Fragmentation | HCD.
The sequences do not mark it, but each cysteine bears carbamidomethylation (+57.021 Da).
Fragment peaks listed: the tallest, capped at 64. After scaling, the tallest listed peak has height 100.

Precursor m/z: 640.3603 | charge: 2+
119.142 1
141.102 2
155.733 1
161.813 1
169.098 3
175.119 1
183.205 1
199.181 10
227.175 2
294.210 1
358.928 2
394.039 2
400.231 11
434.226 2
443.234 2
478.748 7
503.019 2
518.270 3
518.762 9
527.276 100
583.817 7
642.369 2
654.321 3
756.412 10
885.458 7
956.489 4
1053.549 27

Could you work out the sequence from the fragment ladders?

The precursor sits at m/z 640.3603 with charge 2+, so the neutral mass is 1278.706 Da.

From the C-terminus, the y series, with water plus one proton (19.018) as its origin:
y1 175.119: +156.101 = R
y3 400.231: +225.112 = maybe P + Q; order not shown
y5 642.369: +242.138 = maybe E + L/I, or K + N; order not shown
y6 756.412: +114.043 = N
y7 885.458: +129.046 = E
y8 956.489: +71.031 = A
y9 1053.549: +97.060 = P
What remains between the final y ion and the whole peptide (MH+)? 226.16 = maybe L/I + L/I

Result: <gap 226.16>PAEN<gap 242.138><gap 225.112>R, incomplete where a mass is shown.

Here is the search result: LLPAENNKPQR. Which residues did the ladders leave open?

The gap of 226.16 is LL, calculated 226.168.
The gap of 242.138 is NK, calculated 242.138.
The gap of 225.112 is PQ, calculated 225.111.
Whole peptide: calculated 1278.704 Da, measured 1278.706.

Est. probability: 0.99
Peak identities:
y1: 175.119
y3: 400.231
y5: 642.369
y6: 756.412
y7: 885.458
y7^2: 443.234
y8: 956.489
y8^2: 478.748
y9: 1053.549
y9^2: 527.276
y10^2: 583.817
b2: 227.175
y7-18^2: 434.226
y9-18^2: 518.270
y9-17^2: 518.762
a2: 199.181
internal-PA-28: 141.102
internal-PA: 169.098
internal-PAENNK: 654.321